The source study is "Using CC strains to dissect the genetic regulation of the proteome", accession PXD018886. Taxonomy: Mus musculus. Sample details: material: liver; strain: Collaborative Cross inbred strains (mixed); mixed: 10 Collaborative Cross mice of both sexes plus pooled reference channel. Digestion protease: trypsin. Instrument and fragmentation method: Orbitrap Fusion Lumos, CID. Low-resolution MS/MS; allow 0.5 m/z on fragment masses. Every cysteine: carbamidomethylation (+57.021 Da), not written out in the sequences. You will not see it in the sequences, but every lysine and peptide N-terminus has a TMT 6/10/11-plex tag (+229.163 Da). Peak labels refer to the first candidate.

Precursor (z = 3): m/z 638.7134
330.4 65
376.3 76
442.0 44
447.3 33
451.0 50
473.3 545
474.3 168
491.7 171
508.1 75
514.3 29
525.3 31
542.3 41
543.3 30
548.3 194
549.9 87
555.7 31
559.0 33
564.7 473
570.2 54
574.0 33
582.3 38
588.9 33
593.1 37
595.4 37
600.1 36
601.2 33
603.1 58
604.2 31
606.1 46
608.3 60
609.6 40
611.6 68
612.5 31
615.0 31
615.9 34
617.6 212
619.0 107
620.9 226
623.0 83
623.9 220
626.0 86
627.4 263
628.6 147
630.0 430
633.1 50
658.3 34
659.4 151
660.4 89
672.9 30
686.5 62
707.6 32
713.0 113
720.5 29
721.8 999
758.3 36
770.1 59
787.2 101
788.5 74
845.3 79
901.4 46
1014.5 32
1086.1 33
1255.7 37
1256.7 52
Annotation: 376.3 (y1); 473.3 (y2); 659.4 (y3); 615.0 (y8^2); 514.3 (b3); 686.5 (b5); 1255.7 (b10); 721.8 (b11^2); 770.1 (b12^2); 564.7 (y7^2 or b9^2); 787.2 (y4 or b6); 474.3 (y2 M+1)
Match: NLGTATLNIQWPK
Reliability: very high
Modified residues: only the fixed ones; Calculated monoisotopic mass: 1913.1140 Da; Error: +2.3 ppm; Explained intensity: 40%; Backbone bonds with an ion: 5 of 12; Observed mass: 1913.118 Da; Order not fixed by the main ion series: N1-G3, T4-A5, T6-Q10